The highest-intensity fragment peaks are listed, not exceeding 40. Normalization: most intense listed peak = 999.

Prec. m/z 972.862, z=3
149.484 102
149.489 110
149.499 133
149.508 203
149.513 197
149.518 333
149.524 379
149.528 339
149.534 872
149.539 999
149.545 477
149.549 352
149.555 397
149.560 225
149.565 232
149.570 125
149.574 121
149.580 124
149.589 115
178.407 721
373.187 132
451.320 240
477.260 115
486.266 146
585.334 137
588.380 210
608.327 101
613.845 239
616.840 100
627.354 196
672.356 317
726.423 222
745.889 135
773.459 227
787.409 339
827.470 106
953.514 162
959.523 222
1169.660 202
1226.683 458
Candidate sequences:
1) [+304.2071]-GQHVTGSPFQFTVGPLGEGGAHK[+304.2071] [0.99]
Mods: a TMTpro tag on the N-terminus and a TMTpro tag on K23
Formula: C119[13C]14H204N32[15N]4O37
Calculated monoisotopic mass: 2915.5539 Da
Matched intensity: 37%
Protein: Filamin-B (FLNB, O75369)
Observed mass: 2915.564 Da
Fragment annotation: 373.187 (internal PFQ), 451.320 (y1), 477.260 (b7-H2O^2), 486.266 (b7^2), 585.334 (y9^2), 588.380 (y2), 608.327 (b9^2), 613.845 (y10^2), 627.354 (b3), 672.356 (b10^2), 726.423 (b4), 745.889 (b11^2), 773.459 (y5), 787.409 (b12-H2O^2), 827.470 (b5), 953.514 (b7-H2O), 959.523 (y7), 1169.660 (y9), 1226.683 (y10)

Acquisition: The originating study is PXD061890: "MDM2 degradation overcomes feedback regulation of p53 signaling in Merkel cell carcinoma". Taxonomy: Homo sapiens. The digesting enzyme was trypsin. Mass spectrometer: Orbitrap Fusion Lumos. Fragmentation method: HCD.